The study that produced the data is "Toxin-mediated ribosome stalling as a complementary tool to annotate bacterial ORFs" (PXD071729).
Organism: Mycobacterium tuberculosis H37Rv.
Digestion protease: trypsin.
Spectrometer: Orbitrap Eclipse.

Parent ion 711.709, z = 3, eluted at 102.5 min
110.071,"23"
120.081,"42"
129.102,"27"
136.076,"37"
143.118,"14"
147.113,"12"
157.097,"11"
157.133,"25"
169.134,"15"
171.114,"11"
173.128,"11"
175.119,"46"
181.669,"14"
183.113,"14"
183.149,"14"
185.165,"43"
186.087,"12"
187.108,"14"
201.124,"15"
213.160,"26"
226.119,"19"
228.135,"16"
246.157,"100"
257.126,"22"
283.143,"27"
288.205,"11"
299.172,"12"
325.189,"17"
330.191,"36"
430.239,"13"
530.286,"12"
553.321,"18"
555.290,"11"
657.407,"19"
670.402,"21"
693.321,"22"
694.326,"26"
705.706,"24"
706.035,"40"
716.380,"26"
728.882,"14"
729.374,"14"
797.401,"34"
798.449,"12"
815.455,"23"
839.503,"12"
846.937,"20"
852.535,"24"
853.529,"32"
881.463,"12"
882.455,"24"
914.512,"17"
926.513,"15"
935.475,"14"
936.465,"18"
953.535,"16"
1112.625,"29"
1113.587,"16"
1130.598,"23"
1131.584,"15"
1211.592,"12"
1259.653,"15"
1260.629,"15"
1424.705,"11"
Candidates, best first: {"QGAIAVHQFEIMPRPPDAR": "99%"}
Calculated mass: 2132.0949 Da; Taxon: Mycobacterium tuberculosis
Explained peaks: 246.16 (y2), 175.12 (y1), 120.08 (imm(F)), 706.04 (precursor-NH3+++), 797.40 (y13++), 882.46 (y15++), 705.71 (precursor-H2O+++), 110.07 (imm(H)), 257.13 (b3), 846.94 (y14++), 935.48 (b9-NH3), 186.09 (b2), 555.29 (y5)